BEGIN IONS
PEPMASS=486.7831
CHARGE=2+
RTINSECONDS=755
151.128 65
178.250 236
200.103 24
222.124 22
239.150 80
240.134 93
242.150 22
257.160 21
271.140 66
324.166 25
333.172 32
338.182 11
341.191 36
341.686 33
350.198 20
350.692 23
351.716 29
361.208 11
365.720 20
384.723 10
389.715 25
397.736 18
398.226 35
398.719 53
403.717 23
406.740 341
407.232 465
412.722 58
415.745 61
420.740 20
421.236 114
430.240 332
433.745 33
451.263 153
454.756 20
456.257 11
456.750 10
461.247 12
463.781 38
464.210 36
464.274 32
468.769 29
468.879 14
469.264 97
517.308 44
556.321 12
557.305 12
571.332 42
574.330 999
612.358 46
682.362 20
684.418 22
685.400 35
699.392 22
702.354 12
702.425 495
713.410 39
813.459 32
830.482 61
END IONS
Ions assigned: 200.103 [int(AQ)], 242.150 [y2-H2O], 257.160 [int(QK)], 271.140 [b3], 351.716 [y6++], 361.208 [y3], 406.740 [y7-H2O++], 407.232 [y7-NH3++], 412.722 [b8-NH3++], 415.745 [y7++], 421.236 [b8++], 451.263 [y8++], 456.257 [b5], 517.308 [y4], 556.321 [y5-H2O], 557.305 [y5-NH3], 574.330 [y5], 612.358 [b6], 684.418 [y6-H2O], 685.400 [y6-NH3], 702.425 [y6], 713.410 [b7], 813.459 [y7-NH3], 830.482 [y7]
Interpretation: AAQKGRTQL, probability 0.99
Modifications: none
Error: +0.4 ppm
Backbone bonds with an ion: 8 of 8
Observed mass: 971.552 Da
Residues the ladder does not order: none

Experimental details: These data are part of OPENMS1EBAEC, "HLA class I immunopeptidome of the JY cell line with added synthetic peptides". In terms of species, the sample is from Homo sapiens. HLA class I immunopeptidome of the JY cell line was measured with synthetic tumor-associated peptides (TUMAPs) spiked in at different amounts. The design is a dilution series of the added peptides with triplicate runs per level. Sample conditions: strain: JY cell line. The peptides were analyzed without enzymatic digestion. Frag. method: CID.